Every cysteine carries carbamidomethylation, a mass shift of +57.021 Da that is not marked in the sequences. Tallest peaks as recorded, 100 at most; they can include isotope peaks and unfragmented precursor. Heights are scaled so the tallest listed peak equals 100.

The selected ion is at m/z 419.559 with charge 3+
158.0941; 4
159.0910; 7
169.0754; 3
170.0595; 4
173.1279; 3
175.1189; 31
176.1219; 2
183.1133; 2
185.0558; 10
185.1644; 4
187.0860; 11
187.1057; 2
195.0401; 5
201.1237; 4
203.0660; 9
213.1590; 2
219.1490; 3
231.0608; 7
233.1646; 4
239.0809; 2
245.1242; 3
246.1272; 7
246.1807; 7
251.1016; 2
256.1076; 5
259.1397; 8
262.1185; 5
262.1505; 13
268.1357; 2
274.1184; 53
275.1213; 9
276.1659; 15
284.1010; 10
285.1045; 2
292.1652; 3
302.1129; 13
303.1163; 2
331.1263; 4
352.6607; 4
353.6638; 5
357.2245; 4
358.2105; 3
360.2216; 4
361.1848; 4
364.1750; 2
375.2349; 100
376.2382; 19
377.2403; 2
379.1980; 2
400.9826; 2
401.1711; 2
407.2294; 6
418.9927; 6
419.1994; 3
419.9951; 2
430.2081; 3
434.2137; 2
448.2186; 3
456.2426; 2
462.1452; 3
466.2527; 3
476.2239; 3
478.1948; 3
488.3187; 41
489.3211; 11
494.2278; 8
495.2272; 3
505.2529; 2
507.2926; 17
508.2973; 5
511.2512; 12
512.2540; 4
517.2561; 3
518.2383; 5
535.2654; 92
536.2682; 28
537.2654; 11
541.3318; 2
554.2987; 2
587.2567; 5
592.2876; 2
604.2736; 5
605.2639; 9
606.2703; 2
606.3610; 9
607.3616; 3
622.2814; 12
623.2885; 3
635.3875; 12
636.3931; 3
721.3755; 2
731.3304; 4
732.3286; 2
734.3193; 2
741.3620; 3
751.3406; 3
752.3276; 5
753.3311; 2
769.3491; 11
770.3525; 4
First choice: KYSDQFIVTR
Certainty: 99%
PTMs: none
Formula: C57H89N15O17
Backbone bonds with an ion: 8 of 9
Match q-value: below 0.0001
Taxon: Aquifex aeolicus
Residues the ladder does not order: K1-Y2
Annotated peaks:
* 375.2349 = y3+
* 488.3187 = y4+
* 175.1189 = y1+
* 376.2382 = y3+ M+1
* 276.1659 = y2+
* 635.3875 = y5+
* 622.2814 = b5+
* 769.3491 = b6+
* 489.3211 = y4+ M+1
* 494.2278 = b4+
* 259.1397 = y2-NH3+
* 604.2736 = b5-H2O+
* 752.3276 = b6-NH3+
* 361.1848 = b3-H2O+
* 331.1263 = SDQ internal
* 770.3525 = b6+ M+1
* 357.2245 = y3-H2O+
* 158.0941 = y1-NH3+
* 636.3931 = y5+ M+1
* 358.2105 = y3-NH3+
* 292.1652 = b2+
* 623.2885 = b5+ M+1
* 478.1948 = SDQF internal
* 751.3406 = b6-H2O+
* 495.2272 = b4+ M+1
* 753.3311 = b6-NH3+ M+1
* 377.2403 = y3+ M+2
* 379.1980 = b3+
* 176.1219 = y1+ M+1

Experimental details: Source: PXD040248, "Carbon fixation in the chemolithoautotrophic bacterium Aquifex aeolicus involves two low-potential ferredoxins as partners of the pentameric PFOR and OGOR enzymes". The sample was taken from Aquifex aeolicus. Digestion: trypsin. Acquired on Q Exactive with HCD.